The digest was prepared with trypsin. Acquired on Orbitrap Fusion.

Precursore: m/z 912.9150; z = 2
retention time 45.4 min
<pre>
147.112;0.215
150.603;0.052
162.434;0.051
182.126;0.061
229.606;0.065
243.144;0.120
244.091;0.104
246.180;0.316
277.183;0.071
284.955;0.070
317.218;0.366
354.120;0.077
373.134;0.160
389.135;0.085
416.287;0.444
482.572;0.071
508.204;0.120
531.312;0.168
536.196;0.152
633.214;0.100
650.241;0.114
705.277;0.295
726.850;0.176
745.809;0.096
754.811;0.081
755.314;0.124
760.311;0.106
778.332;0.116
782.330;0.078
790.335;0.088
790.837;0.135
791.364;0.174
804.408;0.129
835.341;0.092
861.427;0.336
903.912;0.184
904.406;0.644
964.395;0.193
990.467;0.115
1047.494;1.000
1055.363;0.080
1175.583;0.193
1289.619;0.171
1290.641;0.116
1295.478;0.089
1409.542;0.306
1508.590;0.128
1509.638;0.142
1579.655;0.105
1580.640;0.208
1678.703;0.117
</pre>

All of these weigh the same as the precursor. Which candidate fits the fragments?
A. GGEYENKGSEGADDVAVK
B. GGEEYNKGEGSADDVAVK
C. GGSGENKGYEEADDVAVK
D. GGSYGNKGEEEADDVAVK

Choose B, GGEEYNKGEGSADDVAVK.

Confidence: 99%
Fragment annotation: {"1047.494": "y11", "904.406": "precursor-NH3 2+", "416.287": "y4", "317.218": "y3", "861.427": "y9", "246.180": "y2", "1409.542": "b14", "705.277": "b14 2+", "147.112": "y1", "1175.583": "y12", "964.395": "b9", "903.912": "precursor-H2O 2+", "726.850": "y14 2+", "791.364": "y15 2+", "1289.619": "y13", "531.312": "y5", "373.134": "b4", "536.196": "b5", "790.837": "b16 2+ isotope", "804.408": "y8", "1508.590": "b15", "755.314": "b15 2+ isotope", "243.144": "int. NK", "508.204": "a5", "1678.703": "b17", "778.332": "b7", "990.467": "y10", "650.241": "b6", "760.311": "b7-H2O", "1579.655": "b16", "244.091": "b3", "633.214": "b6-NH3", "745.809": "b15-H2O 2+", "835.341": "b8", "790.335": "b16 2+", "754.811": "b15 2+"}